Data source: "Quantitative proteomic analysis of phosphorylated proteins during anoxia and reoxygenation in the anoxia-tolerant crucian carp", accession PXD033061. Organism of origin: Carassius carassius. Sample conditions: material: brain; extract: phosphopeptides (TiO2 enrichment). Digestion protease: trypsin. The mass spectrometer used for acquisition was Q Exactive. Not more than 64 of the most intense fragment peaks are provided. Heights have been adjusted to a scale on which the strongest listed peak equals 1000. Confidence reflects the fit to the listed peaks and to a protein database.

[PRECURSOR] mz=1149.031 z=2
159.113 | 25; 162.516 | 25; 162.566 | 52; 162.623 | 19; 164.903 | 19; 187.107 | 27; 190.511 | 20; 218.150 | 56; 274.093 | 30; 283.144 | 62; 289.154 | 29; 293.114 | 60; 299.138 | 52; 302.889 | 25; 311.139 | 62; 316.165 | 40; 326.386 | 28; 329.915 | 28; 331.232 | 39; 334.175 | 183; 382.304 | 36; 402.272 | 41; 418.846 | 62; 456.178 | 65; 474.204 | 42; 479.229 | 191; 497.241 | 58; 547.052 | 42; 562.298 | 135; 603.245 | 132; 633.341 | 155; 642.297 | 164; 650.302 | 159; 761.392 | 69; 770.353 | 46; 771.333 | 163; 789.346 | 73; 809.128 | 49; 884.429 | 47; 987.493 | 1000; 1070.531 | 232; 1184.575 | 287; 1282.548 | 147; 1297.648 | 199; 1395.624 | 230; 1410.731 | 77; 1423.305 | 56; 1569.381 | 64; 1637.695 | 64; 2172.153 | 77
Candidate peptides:
1. SVFYYEILNT(ph)PEQAC(cam)ALAK, confident
Chemical formula: C101H154N23O34PS; Theoretical neutral mass: 2296.0487 Da; Share of listed intensity explained: 81%; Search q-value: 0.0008; Neutral mass: 2296.047 Da; Specificity: one end was not made by the enzyme; Order not fixed by the main ion series: S1-V2, Y5-E6, N9-T10, P11-E12, A18-K19
Fragment matches: 987.493 y9, 1184.575 y11-H3PO4, 1070.531 y10-H3PO4, 1395.624 y12, 1297.648 y12-H3PO4, 479.229 b4-H2O, 334.175 b3, 642.297 b5-H2O, 771.333 b6-H2O, 633.341 y6, 1282.548 y11, 562.298 y5, 603.245 internal FYYE, 1410.731 y13-H3PO4, 789.346 b6, 761.392 y7, 456.178 internal YYE, 283.144 internal FY-CO, 311.139 internal FY, 293.114 internal YE, 497.241 b4, 218.150 y2, 884.429 b7-H2O, 474.204 internal FYY, 402.272 y4, 316.165 b3-H2O, 331.232 y3, 187.107 b2, 159.113 a2